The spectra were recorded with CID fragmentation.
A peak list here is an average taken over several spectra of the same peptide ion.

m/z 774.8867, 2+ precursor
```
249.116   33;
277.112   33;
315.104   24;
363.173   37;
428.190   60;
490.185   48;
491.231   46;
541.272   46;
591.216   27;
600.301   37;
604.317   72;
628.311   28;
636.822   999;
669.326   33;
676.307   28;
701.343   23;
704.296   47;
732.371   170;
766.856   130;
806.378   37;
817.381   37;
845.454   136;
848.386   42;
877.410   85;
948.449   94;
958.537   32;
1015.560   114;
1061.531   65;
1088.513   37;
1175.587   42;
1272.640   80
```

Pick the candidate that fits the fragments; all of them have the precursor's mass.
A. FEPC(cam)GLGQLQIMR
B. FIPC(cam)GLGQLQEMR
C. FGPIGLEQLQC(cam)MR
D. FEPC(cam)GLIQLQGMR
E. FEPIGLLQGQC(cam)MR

D
Tally of matched b and y ions: 10 for A, 1 for B, 1 for C, 15 for D and 5 for E.

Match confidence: 99%
Interpreted peaks:
| m/z | ion |
|---|---|
| 363.173 | y3 |
| 491.231 | y4 |
| 604.317 | y5 |
| 732.371 | y6 |
| 845.454 | y7 |
| 958.537 | y8 |
| 1015.560 | y9 |
| 1175.587 | y10 |
| 1272.640 | y11 |
| 636.822 | y11²⁺ |
| 701.343 | y12²⁺ |
| 277.112 | b2 |
| 591.216 | b5 |
| 704.296 | b6 |
| 817.381 | b7 |
| 628.311 | y11-NH3²⁺ |
| 676.307 | a6 |
| 315.104 | int. PC(cam)G |
| 428.190 | int. PC(cam)GL |
| 541.272 | int. PC(cam)GLI |
| 669.326 | int. PC(cam)GLIQ |